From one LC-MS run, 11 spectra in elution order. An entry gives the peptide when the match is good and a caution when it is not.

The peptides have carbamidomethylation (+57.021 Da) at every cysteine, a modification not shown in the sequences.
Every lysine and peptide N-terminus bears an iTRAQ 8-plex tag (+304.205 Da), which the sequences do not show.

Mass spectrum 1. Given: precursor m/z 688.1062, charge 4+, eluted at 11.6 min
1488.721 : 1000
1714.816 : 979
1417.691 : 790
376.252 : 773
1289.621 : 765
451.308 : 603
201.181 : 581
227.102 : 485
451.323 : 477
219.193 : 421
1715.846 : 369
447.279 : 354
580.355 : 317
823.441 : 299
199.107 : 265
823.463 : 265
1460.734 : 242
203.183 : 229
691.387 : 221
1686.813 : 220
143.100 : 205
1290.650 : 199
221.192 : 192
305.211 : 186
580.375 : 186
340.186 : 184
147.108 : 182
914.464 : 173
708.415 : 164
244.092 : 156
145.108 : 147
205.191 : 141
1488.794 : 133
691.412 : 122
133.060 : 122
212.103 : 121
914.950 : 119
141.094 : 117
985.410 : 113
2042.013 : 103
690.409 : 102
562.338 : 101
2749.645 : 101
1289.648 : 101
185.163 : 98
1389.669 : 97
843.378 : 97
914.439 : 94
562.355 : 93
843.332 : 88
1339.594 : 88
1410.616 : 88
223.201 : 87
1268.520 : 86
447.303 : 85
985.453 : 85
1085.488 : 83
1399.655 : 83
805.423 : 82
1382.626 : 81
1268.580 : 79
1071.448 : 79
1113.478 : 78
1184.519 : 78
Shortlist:
1) AAPTERDEDQAPELVDQEK, almost certain
Formula: C102[13C]14H189N31[15N]2O43; Calculated monoisotopic mass: 2748.4027 Da; Cleavages seen: 11 of 18; Order not shown by the fragments: P3-D9, P12-E13
Labelled peaks: 1488.72: b11+ | 1714.82: b13+ | 1417.69: b10+ | 376.25: b1+ | 1289.62: b9+ | 227.10: int(PE) | 451.32: y1+ | 447.28: b2+ | 580.36: y2+ | 823.44: y4+ | 199.11: int(PT) | 1460.73: a11+ | 691.39: y3-NH3+ | 1686.81: a13+ | 305.21: tag ion | 340.19: int(PEL) | 914.46: b14++ | 708.42: y3+ | 244.09: int(DQ) | 2042.01: b16+ | 690.41: y3-H2O+ | 562.36: y2-H2O+ | 1399.66: b10-H2O+ | 805.42: y4-H2O+

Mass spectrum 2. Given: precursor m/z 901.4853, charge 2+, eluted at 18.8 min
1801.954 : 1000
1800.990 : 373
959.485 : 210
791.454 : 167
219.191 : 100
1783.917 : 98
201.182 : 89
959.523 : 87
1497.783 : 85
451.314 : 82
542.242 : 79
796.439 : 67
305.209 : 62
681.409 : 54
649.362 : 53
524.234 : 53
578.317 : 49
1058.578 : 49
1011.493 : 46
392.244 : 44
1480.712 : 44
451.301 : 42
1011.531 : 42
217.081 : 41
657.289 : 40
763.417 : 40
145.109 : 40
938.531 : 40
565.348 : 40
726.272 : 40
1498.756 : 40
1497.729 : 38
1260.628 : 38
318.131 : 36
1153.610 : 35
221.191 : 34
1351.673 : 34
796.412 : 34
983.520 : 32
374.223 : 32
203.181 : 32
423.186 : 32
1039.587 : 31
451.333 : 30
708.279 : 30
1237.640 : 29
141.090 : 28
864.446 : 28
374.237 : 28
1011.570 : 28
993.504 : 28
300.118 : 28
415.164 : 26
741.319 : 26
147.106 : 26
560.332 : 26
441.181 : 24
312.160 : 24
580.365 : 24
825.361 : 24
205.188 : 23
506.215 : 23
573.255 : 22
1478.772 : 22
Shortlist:
1) SWANTFPENK, almost certain
Formula: C68[13C]14H124N20[15N]2O23; Calculated monoisotopic mass: 1800.9620 Da; Cleavages seen: 7 of 9; Order not shown by the fragments: P7-N9
Labelled peaks: 791.45: y4+ | 451.31: y1+ | 649.36: b3+ | 578.32: b2+ | 392.24: b1+ | 1011.53: b6+ | 763.42: b4+ | 938.53: y5+ | 1153.61: y7+ | 1351.67: b9+ | 983.52: a6+ | 1039.59: y6+ | 864.45: b5+ | 993.50: b6-H2O+

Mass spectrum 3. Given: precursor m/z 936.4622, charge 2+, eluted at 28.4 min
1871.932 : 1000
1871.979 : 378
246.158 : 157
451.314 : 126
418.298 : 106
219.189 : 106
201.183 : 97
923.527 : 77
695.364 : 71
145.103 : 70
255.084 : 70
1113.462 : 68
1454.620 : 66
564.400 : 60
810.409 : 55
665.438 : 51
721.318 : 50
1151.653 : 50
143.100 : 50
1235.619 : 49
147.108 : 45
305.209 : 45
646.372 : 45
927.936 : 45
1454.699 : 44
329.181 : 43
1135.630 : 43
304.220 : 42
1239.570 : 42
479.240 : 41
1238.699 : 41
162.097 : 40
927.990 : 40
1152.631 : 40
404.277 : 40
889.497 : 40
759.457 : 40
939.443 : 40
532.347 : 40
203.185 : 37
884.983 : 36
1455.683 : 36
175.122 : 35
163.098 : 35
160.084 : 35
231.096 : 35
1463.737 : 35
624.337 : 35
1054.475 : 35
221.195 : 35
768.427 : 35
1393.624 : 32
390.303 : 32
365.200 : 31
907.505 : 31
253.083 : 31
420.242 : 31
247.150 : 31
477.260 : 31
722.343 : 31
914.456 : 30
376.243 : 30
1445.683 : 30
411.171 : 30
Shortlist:
1) LNNLYNDAMASDAR, almost certain
Formula: C71[13C]7H126N23[15N]O27S; Calculated monoisotopic mass: 1870.9150 Da; Cleavages seen: 7 of 13; Order not shown by the fragments: Y5-D7, A8-D12
Labelled peaks: 1871.93: parent+ | 246.16: y2+ | 418.30: b1+ | 1113.46: y10+ | 1454.62: y13+ | 721.32: y7+ | 646.37: b3+ | 927.94: parent-NH3++ | 759.46: b4+ | 532.35: b2+ | 175.12: y1+ | 390.30: a1+

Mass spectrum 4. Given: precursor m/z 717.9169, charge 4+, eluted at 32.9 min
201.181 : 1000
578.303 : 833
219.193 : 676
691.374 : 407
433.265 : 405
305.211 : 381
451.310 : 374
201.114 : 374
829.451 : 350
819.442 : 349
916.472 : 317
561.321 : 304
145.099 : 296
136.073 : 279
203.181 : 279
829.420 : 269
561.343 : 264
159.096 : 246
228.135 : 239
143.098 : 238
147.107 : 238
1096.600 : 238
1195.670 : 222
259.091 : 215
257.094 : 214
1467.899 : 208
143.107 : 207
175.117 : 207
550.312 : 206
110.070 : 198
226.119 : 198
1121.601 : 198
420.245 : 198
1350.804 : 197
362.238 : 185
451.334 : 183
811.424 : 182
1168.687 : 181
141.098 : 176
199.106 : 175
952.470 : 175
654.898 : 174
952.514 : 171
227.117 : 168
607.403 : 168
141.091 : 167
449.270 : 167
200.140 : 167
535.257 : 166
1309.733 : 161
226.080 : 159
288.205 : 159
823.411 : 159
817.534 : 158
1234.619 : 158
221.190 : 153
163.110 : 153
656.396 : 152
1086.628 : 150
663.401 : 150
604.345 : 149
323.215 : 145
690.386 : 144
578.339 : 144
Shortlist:
1) GSELQNQLNLVQEDLKK, highly likely
Formula: C104[13C]21H214N33[15N]3O39; Calculated monoisotopic mass: 2867.6484 Da; Cleavages seen: 6 of 16; Order not shown by the fragments: L4-Q5, N6-L10, V11-K16
Labelled peaks: 578.30: b3+ | 305.21: tag ion | 451.31: y1+ | 819.44: b5+ | 916.47: b6-NH3+ | 1467.90: y7+ | 550.31: a3+ | 1350.80: y6-H2O+ | 362.24: b1+ | 449.27: b2+

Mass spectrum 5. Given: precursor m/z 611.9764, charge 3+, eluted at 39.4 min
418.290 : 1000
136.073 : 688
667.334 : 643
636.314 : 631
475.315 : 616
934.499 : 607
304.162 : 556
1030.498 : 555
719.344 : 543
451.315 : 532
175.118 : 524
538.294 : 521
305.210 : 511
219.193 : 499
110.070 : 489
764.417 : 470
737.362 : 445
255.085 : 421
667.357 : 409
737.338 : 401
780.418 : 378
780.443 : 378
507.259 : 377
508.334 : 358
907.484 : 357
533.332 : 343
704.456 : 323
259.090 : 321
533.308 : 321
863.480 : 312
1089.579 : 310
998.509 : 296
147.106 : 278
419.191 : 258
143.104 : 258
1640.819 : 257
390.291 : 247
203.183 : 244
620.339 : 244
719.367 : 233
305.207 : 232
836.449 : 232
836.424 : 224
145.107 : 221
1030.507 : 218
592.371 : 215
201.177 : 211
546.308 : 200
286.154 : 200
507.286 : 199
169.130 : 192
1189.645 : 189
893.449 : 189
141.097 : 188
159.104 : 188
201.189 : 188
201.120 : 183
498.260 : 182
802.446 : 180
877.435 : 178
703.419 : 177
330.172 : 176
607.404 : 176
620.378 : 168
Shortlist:
1) SDETVSMIESYLR, more likely than not
2) SDETVAM(+15.99)IESYLR, less likely
More than one peptide fits the precursor and some of the fragments.
Labelled peaks (best match): 136.07: imm. Y | 667.33: y5+ | 636.31: b3+ | 719.34: b4-H2O+ | 175.12: y1+ | 538.29: y4+ | 305.21: tag ion | 737.36: b4+ | 780.42: y6+ | 507.26: b2+ | 998.51: y8+ | 419.19: int(TVSM) | 836.42: b5+ | 893.45: y7-H2O+

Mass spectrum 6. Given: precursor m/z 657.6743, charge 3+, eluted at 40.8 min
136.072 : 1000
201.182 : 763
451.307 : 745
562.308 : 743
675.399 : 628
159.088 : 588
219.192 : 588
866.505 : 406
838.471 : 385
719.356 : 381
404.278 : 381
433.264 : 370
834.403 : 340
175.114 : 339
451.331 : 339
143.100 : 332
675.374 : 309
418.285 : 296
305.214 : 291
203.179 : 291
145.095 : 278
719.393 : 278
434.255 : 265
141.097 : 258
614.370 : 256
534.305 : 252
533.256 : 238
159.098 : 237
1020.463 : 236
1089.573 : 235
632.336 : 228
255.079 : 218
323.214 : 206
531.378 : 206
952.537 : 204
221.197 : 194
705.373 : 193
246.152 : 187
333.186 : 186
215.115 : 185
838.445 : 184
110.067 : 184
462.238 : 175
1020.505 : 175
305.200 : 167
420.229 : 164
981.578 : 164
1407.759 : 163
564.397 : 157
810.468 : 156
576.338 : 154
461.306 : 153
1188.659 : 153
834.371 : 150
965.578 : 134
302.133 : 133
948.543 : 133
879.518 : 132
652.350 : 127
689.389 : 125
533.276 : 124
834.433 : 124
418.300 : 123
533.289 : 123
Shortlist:
1) QELYLWDSVAESAR, almost certain
Formula: C81[13C]7H135N22[15N]O28; Calculated monoisotopic mass: 1970.0052 Da; Cleavages seen: 12 of 13; Order not shown by the fragments: A13-R14
Labelled peaks: 562.31: b2+ | 675.40: b3+ | 838.47: b4+ | 719.36: y7+ | 433.26: b1+ | 834.40: y8+ | 305.21: tag ion | 1020.46: y9+ | 632.34: y6+ | 246.15: y2+ | 333.19: y3+ | 462.24: y4+ | 810.47: a4+ | 302.13: int(DSV) | 533.28: y5+

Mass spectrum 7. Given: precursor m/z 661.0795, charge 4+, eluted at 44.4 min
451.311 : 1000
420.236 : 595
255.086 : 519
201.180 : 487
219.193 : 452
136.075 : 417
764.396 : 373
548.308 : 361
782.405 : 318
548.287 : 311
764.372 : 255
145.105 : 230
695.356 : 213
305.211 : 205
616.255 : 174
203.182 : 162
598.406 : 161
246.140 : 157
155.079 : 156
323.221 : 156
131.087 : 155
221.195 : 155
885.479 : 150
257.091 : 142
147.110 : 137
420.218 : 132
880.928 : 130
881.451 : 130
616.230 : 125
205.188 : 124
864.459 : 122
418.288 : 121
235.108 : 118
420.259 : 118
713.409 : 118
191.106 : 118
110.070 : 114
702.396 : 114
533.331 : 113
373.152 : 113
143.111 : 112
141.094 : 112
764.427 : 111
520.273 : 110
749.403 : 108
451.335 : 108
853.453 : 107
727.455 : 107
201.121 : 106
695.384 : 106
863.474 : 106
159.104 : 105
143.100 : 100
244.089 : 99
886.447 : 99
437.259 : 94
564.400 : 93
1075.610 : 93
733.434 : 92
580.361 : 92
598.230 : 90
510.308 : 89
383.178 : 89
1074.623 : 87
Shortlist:
1) DQFSVPGMSQDFLGDDFK, highly likely
Formula: C104[13C]14H177N27[15N]2O37S; Calculated monoisotopic mass: 2640.2991 Da; Cleavages seen: 8 of 17; Order not shown by the fragments: P6-L13, G14-D15, D16-F17
Labelled peaks: 451.31: y1+ | 420.24: b1+ | 764.40: b4-H2O+ | 548.31: b2+ | 782.41: b4+ | 695.36: b3+ | 305.21: tag ion | 885.48: y5+ | 880.93: y13++ | 881.45: b5+ | 713.41: y3+ | 373.15: int(PGMS)

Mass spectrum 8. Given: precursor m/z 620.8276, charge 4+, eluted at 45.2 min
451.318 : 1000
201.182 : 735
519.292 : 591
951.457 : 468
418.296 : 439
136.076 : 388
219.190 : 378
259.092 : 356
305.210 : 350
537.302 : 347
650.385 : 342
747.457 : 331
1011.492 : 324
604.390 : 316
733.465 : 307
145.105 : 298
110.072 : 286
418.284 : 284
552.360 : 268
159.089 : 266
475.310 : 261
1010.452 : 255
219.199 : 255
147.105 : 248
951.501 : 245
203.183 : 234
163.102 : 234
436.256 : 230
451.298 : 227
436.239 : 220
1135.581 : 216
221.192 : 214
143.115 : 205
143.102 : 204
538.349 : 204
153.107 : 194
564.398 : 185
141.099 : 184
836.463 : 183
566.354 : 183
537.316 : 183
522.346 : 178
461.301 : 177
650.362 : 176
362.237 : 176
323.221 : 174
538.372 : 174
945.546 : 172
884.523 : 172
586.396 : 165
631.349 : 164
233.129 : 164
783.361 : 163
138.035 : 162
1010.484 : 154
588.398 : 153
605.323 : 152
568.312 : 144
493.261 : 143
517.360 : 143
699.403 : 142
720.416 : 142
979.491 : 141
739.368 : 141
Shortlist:
1) MTLADDVNLEEFVM(+15.99)TK, almost certain
Formula: C94[13C]14H178N24[15N]2O35S2; Calculated monoisotopic mass: 2479.2800 Da; Cleavages seen: 9 of 15; Order not shown by the fragments: A4-D5, V7-E11, F12-V13
Labelled peaks: 451.32: y1+ | 519.29: b2-H2O+ | 951.46: b6+ | 537.30: b2+ | 650.39: b3+ | 552.36: y2+ | 436.26: b1+ | 836.46: b5+ | 945.55: y5+ | 699.40: y3+

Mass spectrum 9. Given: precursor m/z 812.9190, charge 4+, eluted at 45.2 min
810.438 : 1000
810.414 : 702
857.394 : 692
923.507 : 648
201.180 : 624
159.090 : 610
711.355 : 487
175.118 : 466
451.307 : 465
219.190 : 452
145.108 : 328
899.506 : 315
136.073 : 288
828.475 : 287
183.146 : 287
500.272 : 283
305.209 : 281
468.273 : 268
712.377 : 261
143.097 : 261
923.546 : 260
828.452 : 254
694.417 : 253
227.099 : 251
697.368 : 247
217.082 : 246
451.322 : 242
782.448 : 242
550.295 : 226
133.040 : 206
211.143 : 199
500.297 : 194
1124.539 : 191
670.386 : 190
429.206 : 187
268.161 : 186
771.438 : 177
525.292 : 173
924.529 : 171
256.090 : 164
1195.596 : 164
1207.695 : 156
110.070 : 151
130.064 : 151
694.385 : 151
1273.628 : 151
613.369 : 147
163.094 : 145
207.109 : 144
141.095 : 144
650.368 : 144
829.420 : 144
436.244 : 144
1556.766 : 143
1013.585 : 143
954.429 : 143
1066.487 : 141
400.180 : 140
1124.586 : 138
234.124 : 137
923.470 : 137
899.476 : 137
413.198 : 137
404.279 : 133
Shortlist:
1) YGEGVIIGNLDTGVWPESESFNEK, highly likely
Formula: C132[13C]14H222N34[15N]2O47; Calculated monoisotopic mass: 3247.6498 Da; Cleavages seen: 9 of 23; Order not shown by the fragments: E3-G4, I7-V14, W15-P16, E17-F21, N22-E23
Labelled peaks: 810.44: b5+ | 923.51: b6+ | 159.09: imm. W | 711.36: b4+ | 136.07: imm. Y | 468.27: b1+ | 694.42: y3+ | 451.32: y1+ | 525.29: b2+ | 1273.63: y8+ | 1556.77: y10+

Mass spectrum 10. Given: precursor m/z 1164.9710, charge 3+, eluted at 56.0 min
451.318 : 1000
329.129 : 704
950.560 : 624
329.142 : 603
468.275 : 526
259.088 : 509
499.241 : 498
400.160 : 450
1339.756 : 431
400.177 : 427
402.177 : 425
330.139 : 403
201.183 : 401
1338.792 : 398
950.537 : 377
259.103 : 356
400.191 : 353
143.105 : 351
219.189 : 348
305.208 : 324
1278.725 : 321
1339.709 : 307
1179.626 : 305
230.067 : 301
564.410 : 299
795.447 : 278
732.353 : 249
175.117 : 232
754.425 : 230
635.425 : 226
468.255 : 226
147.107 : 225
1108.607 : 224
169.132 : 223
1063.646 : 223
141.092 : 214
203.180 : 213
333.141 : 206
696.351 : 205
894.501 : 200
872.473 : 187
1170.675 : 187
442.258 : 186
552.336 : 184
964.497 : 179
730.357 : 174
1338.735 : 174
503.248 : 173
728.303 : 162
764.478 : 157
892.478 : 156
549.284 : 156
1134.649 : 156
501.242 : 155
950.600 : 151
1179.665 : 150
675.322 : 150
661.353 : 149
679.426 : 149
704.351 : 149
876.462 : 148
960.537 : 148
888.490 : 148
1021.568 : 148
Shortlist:
1) YPMVVVDAVEEEPVVIDGIAIPVDTSK, highly likely
Formula: C144[13C]14H258N34[15N]2O49S; Calculated monoisotopic mass: 3491.8934 Da; Cleavages seen: 11 of 26; Order not shown by the fragments: P2-V4, V6-D7, E10-I19, P22-V23, D24-S26
Labelled peaks: 451.32: y1+ | 468.28: b1+ | 950.54: y6+ | 1278.73: b9+ | 1179.63: b8+ | 795.45: b4+ | 754.43: y4+ | 1108.61: b7+ | 1063.65: y7+ | 894.50: b5+ | 1134.65: y8+

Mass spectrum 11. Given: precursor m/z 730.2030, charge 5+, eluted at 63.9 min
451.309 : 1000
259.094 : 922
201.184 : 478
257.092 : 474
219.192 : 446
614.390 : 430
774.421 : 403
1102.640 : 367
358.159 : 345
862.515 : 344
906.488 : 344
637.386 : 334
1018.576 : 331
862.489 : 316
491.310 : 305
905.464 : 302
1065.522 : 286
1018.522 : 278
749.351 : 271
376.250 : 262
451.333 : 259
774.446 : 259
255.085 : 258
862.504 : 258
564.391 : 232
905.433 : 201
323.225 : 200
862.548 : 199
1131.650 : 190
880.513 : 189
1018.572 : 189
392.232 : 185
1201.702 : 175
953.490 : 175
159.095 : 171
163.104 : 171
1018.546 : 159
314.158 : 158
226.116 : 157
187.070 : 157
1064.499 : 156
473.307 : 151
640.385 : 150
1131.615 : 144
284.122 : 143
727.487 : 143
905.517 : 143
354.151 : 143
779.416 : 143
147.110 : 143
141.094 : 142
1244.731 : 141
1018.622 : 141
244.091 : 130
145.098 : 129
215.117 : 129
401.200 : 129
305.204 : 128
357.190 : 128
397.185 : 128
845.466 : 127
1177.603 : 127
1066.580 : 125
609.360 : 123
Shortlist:
1) SVPADMLILAGNAIVNEAILTGESTPQWK, highly likely
Formula: C149[13C]14H268N40[15N]2O49S; Calculated monoisotopic mass: 3645.9901 Da; Cleavages seen: 9 of 28; Order not shown by the fragments: S1-V2, P3-D5, A10-T25, P26-Q27
Labelled peaks: 451.31: y1+ | 774.42: b5+ | 637.39: y2+ | 491.31: b2+ | 905.46: b6+ | 862.50: y4+ | 1131.65: b8+ | 1018.55: b7+ | 473.31: b2-H2O+ | 1244.73: b9+ | 845.47: y4-NH3+

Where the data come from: The sample originates from Arachis hypogaea. Sample conditions: run type: fraction series; material: shell; extract: high-pH reversed-phase peptide fraction; itraq channels: mixed treatment conditions. The peptides come from proteins digested with trypsin. Instrument | TripleTOF 5600.